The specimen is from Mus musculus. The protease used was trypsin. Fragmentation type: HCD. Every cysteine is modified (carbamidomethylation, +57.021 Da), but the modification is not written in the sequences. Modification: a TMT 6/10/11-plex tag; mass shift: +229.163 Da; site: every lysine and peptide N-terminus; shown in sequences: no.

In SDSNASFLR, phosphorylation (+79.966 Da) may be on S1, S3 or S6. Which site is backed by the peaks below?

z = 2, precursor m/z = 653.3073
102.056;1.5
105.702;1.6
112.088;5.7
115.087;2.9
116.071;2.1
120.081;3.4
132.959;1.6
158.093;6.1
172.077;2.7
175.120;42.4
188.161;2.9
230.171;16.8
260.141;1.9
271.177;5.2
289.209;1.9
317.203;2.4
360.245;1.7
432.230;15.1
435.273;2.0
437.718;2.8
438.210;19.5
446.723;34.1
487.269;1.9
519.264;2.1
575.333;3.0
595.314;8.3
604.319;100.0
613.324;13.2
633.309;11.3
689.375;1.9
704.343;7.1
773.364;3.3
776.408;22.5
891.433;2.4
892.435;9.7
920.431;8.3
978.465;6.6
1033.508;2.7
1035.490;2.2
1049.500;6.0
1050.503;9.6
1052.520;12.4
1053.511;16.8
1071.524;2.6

Modification site S6, peptide SDSNAS(+79.97)FLR. b3+ at 519.264, b4+ at 633.309 and b5+ at 704.343 can be explained by S6 but not by S3. b2+ at 432.230, b4+ at 633.309 and b5+ at 704.343 will fit S6 but will not fit S1.

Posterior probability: 99%
Fragment assignments: 112.088 is imm. R-NH3; 120.081 is imm. F; 158.093 is y1-NH3+; 175.120 is y1+; 230.171 is intact tag; 271.177 is y2-NH3+; 289.209 is a1+; 317.203 is b1+; 432.230 is b2+; 435.273 is y3+; 519.264 is b3+; 575.333 is y5-H3PO4+; 604.319 is prec-H3PO4++; 633.309 is b4+; 689.375 is y6-H3PO4+; 704.343 is b5+; 773.364 is b6-H3PO4+; 776.408 is y7-H3PO4+; 891.433 is y8-H3PO4+; 920.431 is b7-H3PO4+